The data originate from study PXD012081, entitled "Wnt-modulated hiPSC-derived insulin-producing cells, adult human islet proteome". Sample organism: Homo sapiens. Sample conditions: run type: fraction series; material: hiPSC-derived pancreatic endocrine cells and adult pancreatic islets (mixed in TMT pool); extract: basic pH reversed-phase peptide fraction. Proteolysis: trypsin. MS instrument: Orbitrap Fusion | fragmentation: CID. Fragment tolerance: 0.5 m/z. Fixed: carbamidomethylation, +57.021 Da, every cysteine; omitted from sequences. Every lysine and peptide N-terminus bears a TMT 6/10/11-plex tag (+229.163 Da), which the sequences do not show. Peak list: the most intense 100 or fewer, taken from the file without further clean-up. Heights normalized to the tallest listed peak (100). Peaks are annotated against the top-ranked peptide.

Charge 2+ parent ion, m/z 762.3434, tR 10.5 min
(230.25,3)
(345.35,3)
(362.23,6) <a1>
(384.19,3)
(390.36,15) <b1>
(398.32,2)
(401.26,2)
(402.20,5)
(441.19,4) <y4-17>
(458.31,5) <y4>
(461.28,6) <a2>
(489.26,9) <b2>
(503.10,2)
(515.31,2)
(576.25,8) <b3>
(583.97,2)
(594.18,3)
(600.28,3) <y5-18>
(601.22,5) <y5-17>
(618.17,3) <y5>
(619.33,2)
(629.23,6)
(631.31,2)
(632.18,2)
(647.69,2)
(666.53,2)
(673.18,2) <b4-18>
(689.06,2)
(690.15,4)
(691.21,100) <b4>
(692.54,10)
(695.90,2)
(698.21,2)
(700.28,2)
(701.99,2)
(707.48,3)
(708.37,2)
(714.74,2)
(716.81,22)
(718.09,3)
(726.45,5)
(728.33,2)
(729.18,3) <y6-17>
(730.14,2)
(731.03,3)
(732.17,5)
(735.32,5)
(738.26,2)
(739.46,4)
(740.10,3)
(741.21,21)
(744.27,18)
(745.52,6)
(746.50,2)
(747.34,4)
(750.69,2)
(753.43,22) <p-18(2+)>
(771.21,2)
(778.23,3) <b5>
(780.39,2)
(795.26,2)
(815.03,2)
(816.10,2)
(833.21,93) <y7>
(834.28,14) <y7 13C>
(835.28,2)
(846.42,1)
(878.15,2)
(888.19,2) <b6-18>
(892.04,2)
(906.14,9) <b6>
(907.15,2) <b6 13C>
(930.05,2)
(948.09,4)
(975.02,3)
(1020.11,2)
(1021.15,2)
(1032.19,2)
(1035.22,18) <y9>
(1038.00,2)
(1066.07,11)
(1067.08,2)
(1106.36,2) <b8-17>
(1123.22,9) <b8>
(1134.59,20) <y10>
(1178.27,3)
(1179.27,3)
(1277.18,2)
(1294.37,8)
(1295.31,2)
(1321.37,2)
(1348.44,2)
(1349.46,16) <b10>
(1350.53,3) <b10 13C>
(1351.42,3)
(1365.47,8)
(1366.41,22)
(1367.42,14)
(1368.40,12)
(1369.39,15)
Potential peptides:
* CVSDSQCGPER (99%)
Elemental formula: C56[13C]4H99N18[15N]O23S2
Calculated monoisotopic mass: 1522.6707 Da
Error: +1.0 ppm
Matched intensity: 54%
From protein: P2X purinoceptor 3 (P2RX3, P56373)
Protein positions: 116-126
Stretches of unproven order: P9-E10